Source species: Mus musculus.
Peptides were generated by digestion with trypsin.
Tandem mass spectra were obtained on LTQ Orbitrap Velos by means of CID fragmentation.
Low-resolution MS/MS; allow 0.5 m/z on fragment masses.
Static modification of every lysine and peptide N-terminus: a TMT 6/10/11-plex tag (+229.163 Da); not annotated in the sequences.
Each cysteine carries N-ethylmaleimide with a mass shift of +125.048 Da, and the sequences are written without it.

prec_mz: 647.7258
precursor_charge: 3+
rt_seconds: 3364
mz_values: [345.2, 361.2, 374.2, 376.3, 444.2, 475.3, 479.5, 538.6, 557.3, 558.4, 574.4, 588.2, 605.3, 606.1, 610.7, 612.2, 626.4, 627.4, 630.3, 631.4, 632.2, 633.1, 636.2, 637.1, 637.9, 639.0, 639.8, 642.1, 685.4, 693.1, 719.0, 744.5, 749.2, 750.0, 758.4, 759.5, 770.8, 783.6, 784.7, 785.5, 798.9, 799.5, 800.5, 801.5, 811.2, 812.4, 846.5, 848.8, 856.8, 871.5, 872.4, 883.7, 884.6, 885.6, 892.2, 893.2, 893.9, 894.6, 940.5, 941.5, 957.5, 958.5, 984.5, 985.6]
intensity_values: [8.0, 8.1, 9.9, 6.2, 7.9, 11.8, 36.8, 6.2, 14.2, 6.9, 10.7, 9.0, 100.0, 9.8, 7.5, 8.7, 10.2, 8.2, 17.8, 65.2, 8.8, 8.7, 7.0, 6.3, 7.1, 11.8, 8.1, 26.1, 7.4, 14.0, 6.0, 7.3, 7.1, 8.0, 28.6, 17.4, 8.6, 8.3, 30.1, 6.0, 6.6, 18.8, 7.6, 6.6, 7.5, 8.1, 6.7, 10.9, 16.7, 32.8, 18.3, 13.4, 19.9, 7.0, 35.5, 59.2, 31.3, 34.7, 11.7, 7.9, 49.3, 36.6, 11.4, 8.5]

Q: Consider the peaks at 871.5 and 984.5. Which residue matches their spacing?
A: Gap: 113.0 | Match: leucine or isoleucine (L/I) | Residue mass: 113.1

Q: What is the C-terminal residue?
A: R, arginine.

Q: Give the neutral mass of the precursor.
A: The expression (m/z − 1.00728) × 3 evaluates to 1940.156 Da.

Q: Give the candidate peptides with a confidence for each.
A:
1) DVLSNLIPKEQAR (prob. 99%)

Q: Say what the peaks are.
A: 374.2 is y3 | 957.5 is y6 | 479.5 is y6²⁺ | 693.1 is y10²⁺ | 798.9 is y12²⁺ | 345.2 is b1 | 444.2 is b2 | 557.3 is b3 | 758.4 is b5 | 871.5 is b6 | 984.5 is b7 | 784.7 is b10²⁺ | 848.8 is b11²⁺ | 626.4 is b4-H2O | 558.4 is b3 iso1 | 759.5 is b5 iso1 | 872.4 is b6 iso1 | 958.5 is y6 iso1 | 985.6 is b7 iso1

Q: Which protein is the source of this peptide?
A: Citrate synthase, mitochondrial (Cs, Q9CZU6), residues 35 to 47.

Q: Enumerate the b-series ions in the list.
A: b1, b2, b3, b5, b6, b7, b10 and b11.

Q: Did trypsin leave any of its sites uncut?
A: Missed sites: 1, after K9.

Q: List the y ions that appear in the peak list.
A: y3, y6, y10 and y12.